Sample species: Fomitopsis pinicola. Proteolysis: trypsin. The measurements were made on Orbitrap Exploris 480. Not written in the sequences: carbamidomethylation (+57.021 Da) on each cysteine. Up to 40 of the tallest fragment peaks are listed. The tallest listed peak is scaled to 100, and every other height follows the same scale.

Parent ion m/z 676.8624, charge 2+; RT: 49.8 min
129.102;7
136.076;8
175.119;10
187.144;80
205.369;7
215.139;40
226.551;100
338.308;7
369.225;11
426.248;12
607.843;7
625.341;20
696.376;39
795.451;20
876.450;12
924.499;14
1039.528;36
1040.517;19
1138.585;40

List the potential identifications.
TIVDEVAAQGPPR [very high]

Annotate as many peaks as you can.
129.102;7 ?
136.076;8 ?
175.119;10 y1
187.144;80 a2
205.369;7 ?
215.139;40 b2
226.551;100 ?
338.308;7 ?
369.225;11 y3
426.248;12 y4
607.843;7 ?
625.341;20 y6
696.376;39 y7
795.451;20 y8
876.450;12 ?
924.499;14 y9
1039.528;36 y10
1040.517;19 ?
1138.585;40 y11